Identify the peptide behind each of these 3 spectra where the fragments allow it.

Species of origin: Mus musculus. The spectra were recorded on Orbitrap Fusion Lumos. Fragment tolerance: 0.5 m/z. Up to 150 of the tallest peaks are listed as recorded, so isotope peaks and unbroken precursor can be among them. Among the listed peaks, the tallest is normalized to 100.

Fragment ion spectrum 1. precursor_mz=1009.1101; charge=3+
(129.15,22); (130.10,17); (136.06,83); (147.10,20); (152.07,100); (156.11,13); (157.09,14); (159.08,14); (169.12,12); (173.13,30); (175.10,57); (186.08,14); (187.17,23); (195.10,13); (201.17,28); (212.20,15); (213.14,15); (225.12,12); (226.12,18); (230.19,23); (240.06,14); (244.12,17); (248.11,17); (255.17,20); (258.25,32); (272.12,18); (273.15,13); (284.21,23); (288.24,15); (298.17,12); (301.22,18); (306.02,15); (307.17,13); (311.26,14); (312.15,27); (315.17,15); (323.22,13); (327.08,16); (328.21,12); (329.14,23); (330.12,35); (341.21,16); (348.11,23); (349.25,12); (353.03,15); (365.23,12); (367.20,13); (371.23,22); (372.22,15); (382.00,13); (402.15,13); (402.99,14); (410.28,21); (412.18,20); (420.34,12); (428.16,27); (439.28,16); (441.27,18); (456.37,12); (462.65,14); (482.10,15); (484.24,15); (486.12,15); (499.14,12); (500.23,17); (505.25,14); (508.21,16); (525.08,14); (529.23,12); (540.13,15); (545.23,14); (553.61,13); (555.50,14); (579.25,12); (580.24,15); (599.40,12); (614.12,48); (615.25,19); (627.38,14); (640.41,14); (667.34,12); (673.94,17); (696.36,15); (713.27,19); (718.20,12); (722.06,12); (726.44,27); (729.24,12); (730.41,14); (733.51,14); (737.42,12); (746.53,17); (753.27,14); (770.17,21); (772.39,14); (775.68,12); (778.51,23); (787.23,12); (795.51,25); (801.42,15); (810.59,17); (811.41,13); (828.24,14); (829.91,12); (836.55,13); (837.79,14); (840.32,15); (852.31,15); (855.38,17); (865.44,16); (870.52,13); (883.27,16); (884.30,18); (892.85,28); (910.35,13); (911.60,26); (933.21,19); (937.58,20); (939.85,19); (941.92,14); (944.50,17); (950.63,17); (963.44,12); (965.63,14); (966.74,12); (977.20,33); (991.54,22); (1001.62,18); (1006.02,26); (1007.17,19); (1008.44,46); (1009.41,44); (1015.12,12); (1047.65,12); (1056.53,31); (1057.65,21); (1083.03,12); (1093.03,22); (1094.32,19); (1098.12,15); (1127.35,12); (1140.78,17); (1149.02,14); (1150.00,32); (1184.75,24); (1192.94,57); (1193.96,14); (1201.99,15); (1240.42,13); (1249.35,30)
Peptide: not identified
Observed mass: 3024.308 Da

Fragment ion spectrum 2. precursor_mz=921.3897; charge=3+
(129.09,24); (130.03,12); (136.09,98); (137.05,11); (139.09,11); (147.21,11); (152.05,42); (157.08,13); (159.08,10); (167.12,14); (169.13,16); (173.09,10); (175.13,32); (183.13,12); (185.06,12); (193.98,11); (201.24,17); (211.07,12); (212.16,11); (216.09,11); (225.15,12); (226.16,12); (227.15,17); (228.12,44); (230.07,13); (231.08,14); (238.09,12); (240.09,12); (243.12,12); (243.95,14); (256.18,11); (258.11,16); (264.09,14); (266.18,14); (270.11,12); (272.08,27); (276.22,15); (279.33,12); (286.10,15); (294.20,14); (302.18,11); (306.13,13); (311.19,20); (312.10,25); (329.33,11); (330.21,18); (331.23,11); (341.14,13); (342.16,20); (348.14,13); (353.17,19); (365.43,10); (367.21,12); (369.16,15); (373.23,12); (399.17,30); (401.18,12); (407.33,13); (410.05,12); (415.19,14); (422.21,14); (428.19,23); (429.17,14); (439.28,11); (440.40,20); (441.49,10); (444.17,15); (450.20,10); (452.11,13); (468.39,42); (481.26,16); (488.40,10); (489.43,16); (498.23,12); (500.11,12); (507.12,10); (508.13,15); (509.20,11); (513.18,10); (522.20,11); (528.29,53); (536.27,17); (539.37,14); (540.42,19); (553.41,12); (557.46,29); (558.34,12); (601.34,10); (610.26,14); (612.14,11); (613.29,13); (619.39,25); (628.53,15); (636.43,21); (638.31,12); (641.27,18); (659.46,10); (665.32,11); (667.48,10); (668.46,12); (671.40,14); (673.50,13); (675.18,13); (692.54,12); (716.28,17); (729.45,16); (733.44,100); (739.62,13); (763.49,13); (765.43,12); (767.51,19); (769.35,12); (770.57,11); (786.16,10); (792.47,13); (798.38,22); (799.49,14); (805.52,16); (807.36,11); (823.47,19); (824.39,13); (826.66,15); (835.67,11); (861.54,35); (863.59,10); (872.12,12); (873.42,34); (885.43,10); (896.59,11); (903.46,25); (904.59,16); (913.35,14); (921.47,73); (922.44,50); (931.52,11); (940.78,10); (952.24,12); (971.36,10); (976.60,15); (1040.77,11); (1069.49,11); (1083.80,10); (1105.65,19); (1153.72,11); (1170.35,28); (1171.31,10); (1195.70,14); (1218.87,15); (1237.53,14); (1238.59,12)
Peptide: no peptide assigned
Observed mass: 2761.147 Da

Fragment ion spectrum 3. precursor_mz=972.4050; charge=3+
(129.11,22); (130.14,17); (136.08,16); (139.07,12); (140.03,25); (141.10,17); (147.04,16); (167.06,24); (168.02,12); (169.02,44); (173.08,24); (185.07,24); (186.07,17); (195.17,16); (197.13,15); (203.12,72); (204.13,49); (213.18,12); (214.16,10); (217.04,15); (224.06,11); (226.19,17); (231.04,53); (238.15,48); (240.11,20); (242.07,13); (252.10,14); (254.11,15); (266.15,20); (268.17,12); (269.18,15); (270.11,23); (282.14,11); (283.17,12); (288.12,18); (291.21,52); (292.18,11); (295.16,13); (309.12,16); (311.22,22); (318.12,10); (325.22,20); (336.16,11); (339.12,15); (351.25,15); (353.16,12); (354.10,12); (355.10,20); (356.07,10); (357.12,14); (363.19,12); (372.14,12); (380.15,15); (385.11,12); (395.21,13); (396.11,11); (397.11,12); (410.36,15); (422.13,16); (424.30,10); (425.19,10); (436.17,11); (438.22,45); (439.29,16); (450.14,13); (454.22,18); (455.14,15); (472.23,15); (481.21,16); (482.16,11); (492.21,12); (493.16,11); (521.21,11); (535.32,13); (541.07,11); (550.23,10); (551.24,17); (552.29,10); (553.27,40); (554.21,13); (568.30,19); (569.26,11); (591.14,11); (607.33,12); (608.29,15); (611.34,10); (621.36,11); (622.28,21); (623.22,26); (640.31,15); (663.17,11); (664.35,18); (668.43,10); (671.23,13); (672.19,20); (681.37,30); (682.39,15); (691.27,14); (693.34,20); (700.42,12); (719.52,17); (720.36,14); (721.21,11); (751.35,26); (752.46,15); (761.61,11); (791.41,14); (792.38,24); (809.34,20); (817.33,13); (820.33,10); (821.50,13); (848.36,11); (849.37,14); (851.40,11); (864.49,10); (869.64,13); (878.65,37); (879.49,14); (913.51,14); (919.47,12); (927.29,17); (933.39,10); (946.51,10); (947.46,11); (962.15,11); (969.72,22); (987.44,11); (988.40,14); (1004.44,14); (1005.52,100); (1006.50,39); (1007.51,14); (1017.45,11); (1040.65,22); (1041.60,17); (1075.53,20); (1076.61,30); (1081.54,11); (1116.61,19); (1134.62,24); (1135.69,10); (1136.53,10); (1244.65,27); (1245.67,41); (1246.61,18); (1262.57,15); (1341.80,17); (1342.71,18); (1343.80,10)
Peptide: TEGDS[Phospho]PAAALS[Phospho]PQMHQEPVQQDFSGK (confidence 99%)
Mods: phosphorylation on S5 and phosphorylation on S11 | Calculated monoisotopic mass: 2914.1882 Da | Mass error: +1.7 ppm | Observed mass: 2914.193 Da
Annotated peaks: y1-H2O 129.11; y1 147.04; a2 203.12; y2 204.13; b2 231.04; b3-H2O 270.11; b3 288.12; y3 291.21; b4-H2O 385.11; y4 438.22; y4+i 439.29; y5 553.27; y5+i 554.21; b7-H3PO4 640.31; y6 681.37; y6+i 682.39; b13^2 693.34; y7-NH3 792.38; y7 809.34; y15^2 878.65; y16^2 962.15; b18^2 1004.44; y9 1005.52; y9+i 1006.50; y10 1134.62; y10+i 1135.69; y11 1262.57